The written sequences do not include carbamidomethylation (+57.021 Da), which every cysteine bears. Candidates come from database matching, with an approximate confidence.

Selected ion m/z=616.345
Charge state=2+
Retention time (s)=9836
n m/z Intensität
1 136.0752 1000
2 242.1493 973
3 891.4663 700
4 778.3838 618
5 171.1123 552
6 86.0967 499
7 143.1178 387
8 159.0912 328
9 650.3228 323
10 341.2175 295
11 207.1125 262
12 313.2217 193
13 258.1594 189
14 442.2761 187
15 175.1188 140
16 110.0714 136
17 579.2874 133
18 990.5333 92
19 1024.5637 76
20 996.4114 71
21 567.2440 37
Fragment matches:
| m/z | ion |
|---|---|
| 175.12 | y1 +R |
| 579.29 | y4 +FQE |
| 650.32 | y5 +A |
| 778.38 | y6 +Q |
| 891.47 | y7 +I |
| 990.53 | y8 +V |
| 171.11 | b2 +GL |
| 242.15 | b3 +A |
| 341.22 | b4 +V |
| 143.12 | a2 |
| 313.22 | a4 |
| 86.10 | imm. L/I |
Call: GLAVIQAFQER
Confidence: 0.99
Mods: none | Calculated monoisotopic mass: 1230.6721 Da | Observed mass: 1230.675 Da

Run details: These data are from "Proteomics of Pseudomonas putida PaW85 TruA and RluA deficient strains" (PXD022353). The sample is from Pseudomonas putida KT2440. Sample conditions: strain: PaW85 (KT2440 isogenic); material: whole cells; genotype: truA deletion; medium: M9 glucose + casamino acids; time: mid-log phase. Cleaved with trypsin. The experiment used LTQ Orbitrap XL as its mass spectrometer.